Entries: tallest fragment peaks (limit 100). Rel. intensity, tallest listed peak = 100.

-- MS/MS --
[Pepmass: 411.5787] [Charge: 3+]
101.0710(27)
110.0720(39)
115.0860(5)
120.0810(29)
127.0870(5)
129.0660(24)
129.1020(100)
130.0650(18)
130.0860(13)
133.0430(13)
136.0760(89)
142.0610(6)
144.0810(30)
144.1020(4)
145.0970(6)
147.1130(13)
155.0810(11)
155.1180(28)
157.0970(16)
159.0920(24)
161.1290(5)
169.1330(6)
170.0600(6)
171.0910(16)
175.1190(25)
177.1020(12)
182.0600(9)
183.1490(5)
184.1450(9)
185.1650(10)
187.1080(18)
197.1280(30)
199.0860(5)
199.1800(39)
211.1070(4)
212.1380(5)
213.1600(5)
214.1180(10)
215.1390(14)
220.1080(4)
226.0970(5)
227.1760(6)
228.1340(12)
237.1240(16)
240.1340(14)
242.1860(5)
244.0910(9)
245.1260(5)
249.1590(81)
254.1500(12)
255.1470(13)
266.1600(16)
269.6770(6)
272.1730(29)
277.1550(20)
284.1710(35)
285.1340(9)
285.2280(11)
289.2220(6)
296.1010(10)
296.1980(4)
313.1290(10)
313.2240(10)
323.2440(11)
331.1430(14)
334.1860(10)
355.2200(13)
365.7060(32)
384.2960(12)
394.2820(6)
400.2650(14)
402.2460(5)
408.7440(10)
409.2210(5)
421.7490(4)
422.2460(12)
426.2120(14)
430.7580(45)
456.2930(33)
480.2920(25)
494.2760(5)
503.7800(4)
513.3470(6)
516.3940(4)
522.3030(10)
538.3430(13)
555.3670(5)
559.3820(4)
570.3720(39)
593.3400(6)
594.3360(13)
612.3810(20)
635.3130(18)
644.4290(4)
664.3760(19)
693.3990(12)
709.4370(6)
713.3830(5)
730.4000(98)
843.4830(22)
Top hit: ILYIC(+57.02)GIKPR [0.99]
Elemental formula: C57H97N15O13S
Bonds covered: 8 of 9
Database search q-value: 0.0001
Protein: Cytochrome P450 (NCU11030, A7UVU5)
Residues: 226-235
Protein's organism: Neurospora crassa
Observed mass: 1231.714 Da
Residues whose order the peaks leave open: none
Peak labels: C(cam) immonium (133.0430), Y immonium (136.0760), y1 (175.1190), a2 (199.1800), b2 (227.1760), y2-NH3 (255.1470), y2 (272.1730), internal IC(+57.02)G (331.1430), y6++ (365.7060), y3 (400.2650), y7++ (422.2460), y8++ (503.7800), y4 (513.3470), y5 (570.3720), y6-NH3 (713.3830), y6 (730.4000), y7 (843.4830)

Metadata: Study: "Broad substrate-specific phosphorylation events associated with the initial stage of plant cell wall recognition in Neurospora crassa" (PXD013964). Sample: Neurospora crassa. The sample: strain: FGSC 2489; genotype: wild type; medium: Vogel's salts, pre-grown on 2% sucrose; treatment: glucomannodextrins; dose: 2 mM; time: 2 minute. Peptides were generated by digestion with trypsin. The data come from Q Exactive.